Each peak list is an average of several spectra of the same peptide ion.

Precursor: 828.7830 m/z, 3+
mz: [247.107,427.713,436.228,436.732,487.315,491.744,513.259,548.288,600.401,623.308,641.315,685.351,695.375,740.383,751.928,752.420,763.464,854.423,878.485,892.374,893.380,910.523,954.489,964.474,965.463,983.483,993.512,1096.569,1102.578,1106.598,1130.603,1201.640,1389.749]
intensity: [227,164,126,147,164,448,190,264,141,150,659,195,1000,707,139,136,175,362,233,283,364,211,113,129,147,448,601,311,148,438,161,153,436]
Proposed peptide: PSIGSAQVNQLPSVLDDYILQVK 0.99
Modified residues: none | Formula: C111H182N28O36 | Theoretical neutral mass: 2483.3272 Da | Explained intensity: 58% | Cleavages seen: 11 of 22 | Stretches of unproven order: P1-A6, Q10-L11, P12-V14, L20-K23
Labelled peaks: 487.315 is y4 | 513.259 is b6 | 600.401 is y5 | 623.308 is b7-H2O | 641.315 is b7 | 695.375 is y12++ | 740.383 is b8 | 763.464 is y6 | 854.423 is b9 | 878.485 is y7 | 964.474 is b10-H2O | 965.463 is b10-NH3 | 993.512 is y8 | 1106.598 is y9 | 1389.749 is y12

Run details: Species of origin: Zea mays. How were the ions fragmented? By CID.